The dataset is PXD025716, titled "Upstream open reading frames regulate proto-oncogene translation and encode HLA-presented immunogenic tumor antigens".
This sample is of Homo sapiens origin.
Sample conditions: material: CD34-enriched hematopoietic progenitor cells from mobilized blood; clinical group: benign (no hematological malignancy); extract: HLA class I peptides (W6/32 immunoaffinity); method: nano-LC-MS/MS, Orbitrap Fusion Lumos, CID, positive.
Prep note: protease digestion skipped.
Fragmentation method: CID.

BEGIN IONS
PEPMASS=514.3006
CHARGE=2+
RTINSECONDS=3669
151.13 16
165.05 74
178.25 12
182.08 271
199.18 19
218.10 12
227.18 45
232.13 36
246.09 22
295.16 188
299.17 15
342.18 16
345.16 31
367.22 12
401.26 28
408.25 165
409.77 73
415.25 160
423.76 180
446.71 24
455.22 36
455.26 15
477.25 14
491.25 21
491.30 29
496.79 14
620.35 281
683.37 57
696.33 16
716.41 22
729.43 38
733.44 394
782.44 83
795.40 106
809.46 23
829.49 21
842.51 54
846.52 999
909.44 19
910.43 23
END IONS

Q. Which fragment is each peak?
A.
* 182.08 = y1+ +Y
* 295.16 = y2+ +L
* 408.25 = y3+ +L
* 729.43 = y6+ +HAI
* 842.51 = y7+ +I
* 299.17 = b3+ +NAI
* 620.35 = b6+ +HAI
* 733.44 = b7+ +L
* 367.22 = b7++
* 846.52 = b8+ +L
* 423.76 = b8++
* 716.41 = b7-NH3+
* 829.49 = b8-NH3+
* 415.25 = b8-NH3++
* 199.18 = IL-CO internal
* 227.18 = IL internal

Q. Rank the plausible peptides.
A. NAIHAILLY, probability 99%